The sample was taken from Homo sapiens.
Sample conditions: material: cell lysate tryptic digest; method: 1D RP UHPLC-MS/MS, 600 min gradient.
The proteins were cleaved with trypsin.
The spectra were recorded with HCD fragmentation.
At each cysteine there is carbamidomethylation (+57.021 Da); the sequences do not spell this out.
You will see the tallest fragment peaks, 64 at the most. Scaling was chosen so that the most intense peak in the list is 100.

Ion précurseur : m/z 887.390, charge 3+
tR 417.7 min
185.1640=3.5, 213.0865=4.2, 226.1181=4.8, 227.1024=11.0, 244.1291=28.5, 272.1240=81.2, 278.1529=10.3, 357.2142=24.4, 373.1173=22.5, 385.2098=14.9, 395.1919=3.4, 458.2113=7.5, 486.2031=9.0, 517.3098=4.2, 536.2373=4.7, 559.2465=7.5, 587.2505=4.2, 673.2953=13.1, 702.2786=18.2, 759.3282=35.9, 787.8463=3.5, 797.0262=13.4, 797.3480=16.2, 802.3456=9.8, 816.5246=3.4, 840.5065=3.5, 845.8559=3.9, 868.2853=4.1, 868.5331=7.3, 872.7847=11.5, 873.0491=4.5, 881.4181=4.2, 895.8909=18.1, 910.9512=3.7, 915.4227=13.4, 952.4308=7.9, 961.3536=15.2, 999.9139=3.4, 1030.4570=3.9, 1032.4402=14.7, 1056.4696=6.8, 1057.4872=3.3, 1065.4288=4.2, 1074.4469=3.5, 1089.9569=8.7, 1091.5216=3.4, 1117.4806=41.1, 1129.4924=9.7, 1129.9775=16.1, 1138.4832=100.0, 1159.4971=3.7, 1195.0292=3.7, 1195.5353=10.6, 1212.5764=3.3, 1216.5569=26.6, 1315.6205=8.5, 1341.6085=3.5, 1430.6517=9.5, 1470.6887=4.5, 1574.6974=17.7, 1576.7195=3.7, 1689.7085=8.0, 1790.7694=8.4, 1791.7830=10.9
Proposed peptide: N[Deamidated]GVLPDCLTDGSDVVSDLEHEEMK
Confidence: 99%
Other contenders: -
PTMs: deamidation on N1
Explained intensity: 80%
Bond coverage: 19 of 23
Protein's organism: Homo sapiens
Neutral mass: 2659.148 Da
Ion assignments:
185.1640=3.5 = ?, 213.0865=4.2 = int PD, 226.1181=4.8 = ?, 227.1024=11.0 = ?, 244.1291=28.5 = a3+, 272.1240=81.2 = b3+, 278.1529=10.3 = y2+, 357.2142=24.4 = a4+, 373.1173=22.5 = int PDC, 385.2098=14.9 = b4+, 395.1919=3.4 = ?, 458.2113=7.5 = y7++, 486.2031=9.0 = int LPDC, 517.3098=4.2 = ?, 536.2373=4.7 = y4+, 559.2465=7.5 = y9++, 587.2505=4.2 = int PDCLT, 673.2953=13.1 = y5+, 702.2786=18.2 = int PDCLTD, 759.3282=35.9 = y13++, 787.8463=3.5 = y14++, 797.0262=13.4 = y21+++, 797.3480=16.2 = ?, 802.3456=9.8 = y6+, 816.5246=3.4 = ?, 840.5065=3.5 = ?, 845.8559=3.9 = ?, 868.2853=4.1 = ?, 868.5331=7.3 = ?, 872.7847=11.5 = ?, 873.0491=4.5 = ?, 881.4181=4.2 = ?, 895.8909=18.1 = y16++, 910.9512=3.7 = ?, 915.4227=13.4 = y7+, 952.4308=7.9 = y17++, 961.3536=15.2 = ?, 999.9139=3.4 = ?, 1030.4570=3.9 = y8+, 1032.4402=14.7 = y18++, 1056.4696=6.8 = ?, 1057.4872=3.3 = ?, 1065.4288=4.2 = ?, 1074.4469=3.5 = ?, 1089.9569=8.7 = y19++, 1091.5216=3.4 = ?, 1117.4806=41.1 = y9+, 1129.4924=9.7 = y20-H2O++, 1129.9775=16.1 = y20-NH3++, 1138.4832=100.0 = y20++, 1159.4971=3.7 = ?, 1195.0292=3.7 = y21++, 1195.5353=10.6 = ?, 1212.5764=3.3 = ?, 1216.5569=26.6 = y10+, 1315.6205=8.5 = y11+, 1341.6085=3.5 = ?, 1430.6517=9.5 = y12+, 1470.6887=4.5 = ?, 1574.6974=17.7 = y14+, 1576.7195=3.7 = ?, 1689.7085=8.0 = y15+, 1790.7694=8.4 = y16+, 1791.7830=10.9 = y16+ 13C